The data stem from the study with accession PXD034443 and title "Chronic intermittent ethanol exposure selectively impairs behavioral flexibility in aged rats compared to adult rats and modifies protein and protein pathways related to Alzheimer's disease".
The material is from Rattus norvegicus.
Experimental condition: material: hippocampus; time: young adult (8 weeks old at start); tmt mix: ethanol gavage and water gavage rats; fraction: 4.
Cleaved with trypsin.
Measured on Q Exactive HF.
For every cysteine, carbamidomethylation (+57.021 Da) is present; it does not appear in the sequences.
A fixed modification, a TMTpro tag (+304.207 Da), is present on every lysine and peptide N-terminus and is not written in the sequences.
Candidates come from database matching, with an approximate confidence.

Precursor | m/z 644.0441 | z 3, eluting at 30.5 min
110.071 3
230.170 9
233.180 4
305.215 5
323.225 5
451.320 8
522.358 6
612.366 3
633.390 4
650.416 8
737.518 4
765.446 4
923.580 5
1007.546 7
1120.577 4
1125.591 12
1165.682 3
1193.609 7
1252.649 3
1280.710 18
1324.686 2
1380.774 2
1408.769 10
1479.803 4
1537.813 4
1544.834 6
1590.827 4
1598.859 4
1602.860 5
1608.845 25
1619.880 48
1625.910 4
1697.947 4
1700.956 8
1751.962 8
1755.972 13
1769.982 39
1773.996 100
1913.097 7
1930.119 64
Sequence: KGEGGQN(+0.98)QAK - near certain, 99%
Modified residues: deamidation on N7
Chemical formula: C64[13C]21H143N17[15N]6O26
Precursor mass error: +0.2 ppm
Matched intensity: 33%
Cleavages seen: 6 of 9
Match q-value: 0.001
Observed mass: 1929.110 Da
Order not fixed by the main ion series: G2-E3, G4-Q6
What each peak is: 305.215 (cleaved tag), 451.320 (y1), 522.358 (y2), 633.390 (y3-NH3), 650.416 (y3), 737.518 (b1), 765.446 (y4), 923.580 (b3), 1007.546 (y7), 1165.682 (b6), 1193.609 (y9), 1280.710 (b7), 1380.774 (a8), 1408.769 (b8), 1479.803 (b9), 1930.119 (prec)